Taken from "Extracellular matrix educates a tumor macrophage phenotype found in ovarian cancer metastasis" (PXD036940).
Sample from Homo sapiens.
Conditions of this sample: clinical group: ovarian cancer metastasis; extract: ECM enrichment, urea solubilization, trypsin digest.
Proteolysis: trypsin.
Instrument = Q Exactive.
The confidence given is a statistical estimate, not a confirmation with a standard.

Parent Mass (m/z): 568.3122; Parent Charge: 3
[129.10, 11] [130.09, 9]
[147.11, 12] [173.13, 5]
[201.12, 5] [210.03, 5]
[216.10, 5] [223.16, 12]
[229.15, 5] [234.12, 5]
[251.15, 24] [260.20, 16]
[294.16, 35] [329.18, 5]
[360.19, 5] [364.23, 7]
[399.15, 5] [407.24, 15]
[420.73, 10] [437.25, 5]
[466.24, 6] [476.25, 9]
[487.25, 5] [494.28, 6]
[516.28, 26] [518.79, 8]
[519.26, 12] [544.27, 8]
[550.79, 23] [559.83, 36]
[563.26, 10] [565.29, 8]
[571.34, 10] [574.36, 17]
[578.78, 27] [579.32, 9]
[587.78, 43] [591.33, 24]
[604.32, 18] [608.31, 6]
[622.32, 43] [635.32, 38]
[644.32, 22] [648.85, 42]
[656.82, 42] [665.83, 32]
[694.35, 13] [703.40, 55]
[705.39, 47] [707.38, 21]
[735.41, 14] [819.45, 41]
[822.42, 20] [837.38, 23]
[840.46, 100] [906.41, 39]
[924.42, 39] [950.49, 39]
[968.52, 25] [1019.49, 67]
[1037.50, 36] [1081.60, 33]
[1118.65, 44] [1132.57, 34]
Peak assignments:
147.11 y1
260.20 y2
574.36 y5
703.40 y6
840.46 y7
420.73 y7++
968.52 y8
1081.60 y9
648.85 y11++
705.39 y12++
516.28 y13+++
294.16 b2
407.24 b3
494.28 b4
735.41 b6
565.29 b9++
665.83 b11++
130.09 y1-NH3
604.32 b5-H2O
656.82 b11-H2O++
129.10 a1
173.13 int. IS-CO
201.12 int. IS
216.10 int. SQ
223.16 int. HI-CO
251.15 int. HI
329.18 int. ISQ
466.24 int. HISQ
Shortlist:
1. [+43.0058]-LHISQLQHENSILK: very likely
Mass error: -0.8 ppm | Bonds covered: 12 of 13 | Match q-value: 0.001 | Species: Homo sapiens | Precursor neutral mass: 1701.915 Da | Order not shown by the fragments: N10-S11